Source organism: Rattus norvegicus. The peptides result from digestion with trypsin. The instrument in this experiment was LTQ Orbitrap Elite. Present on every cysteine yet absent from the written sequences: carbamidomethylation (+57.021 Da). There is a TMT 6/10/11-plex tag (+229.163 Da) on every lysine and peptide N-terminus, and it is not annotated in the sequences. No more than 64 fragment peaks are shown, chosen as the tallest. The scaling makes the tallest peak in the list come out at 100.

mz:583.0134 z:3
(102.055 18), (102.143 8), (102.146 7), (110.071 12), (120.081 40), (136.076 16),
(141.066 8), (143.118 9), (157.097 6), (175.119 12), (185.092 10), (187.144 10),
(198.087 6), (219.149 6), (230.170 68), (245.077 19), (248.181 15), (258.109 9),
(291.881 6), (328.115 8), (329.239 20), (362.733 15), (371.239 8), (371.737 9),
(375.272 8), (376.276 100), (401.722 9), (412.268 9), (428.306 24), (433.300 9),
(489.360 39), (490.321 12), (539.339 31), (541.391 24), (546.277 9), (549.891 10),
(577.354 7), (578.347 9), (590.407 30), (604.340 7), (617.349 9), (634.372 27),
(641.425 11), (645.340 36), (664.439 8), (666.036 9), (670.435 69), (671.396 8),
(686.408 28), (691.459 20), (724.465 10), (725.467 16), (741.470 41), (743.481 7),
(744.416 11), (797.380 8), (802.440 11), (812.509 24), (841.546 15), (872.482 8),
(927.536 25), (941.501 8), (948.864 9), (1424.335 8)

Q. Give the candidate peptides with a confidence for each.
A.
1. VVLEAADETTLK	firm

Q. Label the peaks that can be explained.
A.
y1 376.276
y2 489.360
y3 590.407
y4 691.459
b1 329.239
b2 428.306
b3 541.391
b4 670.435
b5 741.470
b6 812.509
b7 927.536
int. AAD 258.109
E immonium 102.055
intact tag 230.170